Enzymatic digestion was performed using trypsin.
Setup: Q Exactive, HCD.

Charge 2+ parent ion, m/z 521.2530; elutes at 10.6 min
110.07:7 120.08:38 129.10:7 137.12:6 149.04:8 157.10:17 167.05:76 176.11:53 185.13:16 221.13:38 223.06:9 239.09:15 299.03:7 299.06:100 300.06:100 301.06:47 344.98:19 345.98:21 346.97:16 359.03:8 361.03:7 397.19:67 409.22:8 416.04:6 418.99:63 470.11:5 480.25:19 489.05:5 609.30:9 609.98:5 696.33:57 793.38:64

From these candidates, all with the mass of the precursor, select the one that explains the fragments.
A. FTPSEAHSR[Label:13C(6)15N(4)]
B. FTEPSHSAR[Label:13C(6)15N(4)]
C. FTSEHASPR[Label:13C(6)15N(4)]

Option A. Count the b and y ions that match: 7 for A, 4 for B and 3 for C.

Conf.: 0.99
Labelled peaks:
- 185.13: y1
- 409.22: y3
- 480.25: y4
- 609.30: y5
- 696.33: y6
- 793.38: y7
- 397.19: y7(2+)
- 221.13: a2
- 110.07: Imm-H
- 120.08: Imm-F